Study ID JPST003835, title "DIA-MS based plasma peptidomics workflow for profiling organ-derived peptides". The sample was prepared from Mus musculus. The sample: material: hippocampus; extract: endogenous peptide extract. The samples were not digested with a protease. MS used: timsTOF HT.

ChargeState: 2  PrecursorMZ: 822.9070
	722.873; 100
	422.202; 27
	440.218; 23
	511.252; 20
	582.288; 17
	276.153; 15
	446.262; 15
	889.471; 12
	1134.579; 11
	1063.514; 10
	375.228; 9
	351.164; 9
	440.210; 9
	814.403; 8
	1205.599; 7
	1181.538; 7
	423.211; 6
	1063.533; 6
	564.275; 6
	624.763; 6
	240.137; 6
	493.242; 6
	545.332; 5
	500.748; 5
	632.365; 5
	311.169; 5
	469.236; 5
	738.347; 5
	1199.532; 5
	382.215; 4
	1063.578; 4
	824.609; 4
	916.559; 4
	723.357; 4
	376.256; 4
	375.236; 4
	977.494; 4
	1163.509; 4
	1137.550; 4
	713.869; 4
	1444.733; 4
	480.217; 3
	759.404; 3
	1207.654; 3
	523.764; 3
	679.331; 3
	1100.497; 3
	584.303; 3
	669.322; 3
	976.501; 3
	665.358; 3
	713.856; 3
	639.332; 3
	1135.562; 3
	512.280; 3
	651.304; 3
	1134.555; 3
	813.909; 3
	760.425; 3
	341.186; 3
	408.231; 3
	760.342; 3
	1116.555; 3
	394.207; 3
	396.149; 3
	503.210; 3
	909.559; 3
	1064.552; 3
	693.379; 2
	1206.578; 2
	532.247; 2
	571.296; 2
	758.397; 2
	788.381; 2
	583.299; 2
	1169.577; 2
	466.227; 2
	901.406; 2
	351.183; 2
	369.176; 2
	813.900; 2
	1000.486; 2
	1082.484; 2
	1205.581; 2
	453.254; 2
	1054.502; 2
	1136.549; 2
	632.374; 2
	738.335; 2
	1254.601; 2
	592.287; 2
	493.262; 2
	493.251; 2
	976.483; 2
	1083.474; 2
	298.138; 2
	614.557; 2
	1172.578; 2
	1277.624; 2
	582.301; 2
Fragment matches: 276.153 -> y2 +KE | 375.228 -> y3 +V | 446.262 -> y4 +A | 545.332 -> y5 +V | 632.365 -> y6 +S | 760.425 -> y7 +Q | 889.471 -> y8 +E | 976.501 -> y9 +S | 1063.533 -> y10 +S | 1134.555 -> y11 +A | 1205.599 -> y12 +A | 1444.733 -> y15 +PAA | 722.873 -> y15^2 | 758.397 -> y16^2 +A | 298.138 -> b3 +EAP | 369.176 -> b4 +A | 440.218 -> b5 +A | 511.252 -> b6 +A | 582.288 -> b7 +A | 669.322 -> b8 +S | 1100.497 -> b12 | 1199.532 -> b13 +V | 1116.555 -> y11-H2O | 713.869 -> y15-H2O^2 | 351.164 -> b4-H2O | 422.202 -> b5-H2O | 493.242 -> b6-H2O | 564.275 -> b7-H2O | 651.304 -> b8-H2O | 738.347 -> b9-H2O | 1082.484 -> b12-H2O | 1083.474 -> b12-NH3 | 1181.538 -> b13-H2O | 341.186 -> a4 | 813.900 -> prec-H2O^2 | 814.403 -> prec-NH3^2 | 240.137 -> internal APA | 1135.562 -> y11 iso1
Matches: {"EAPAAAASSEQSVAVKE": "high, 99%"}
Mods: none; Elemental formula: C68H113N19O28; Calculated mass: 1643.8002 Da; Cleavages seen: 15 of 16; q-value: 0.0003; Protein match: Brain acid soluble protein 1 (Basp1, Q91XV3)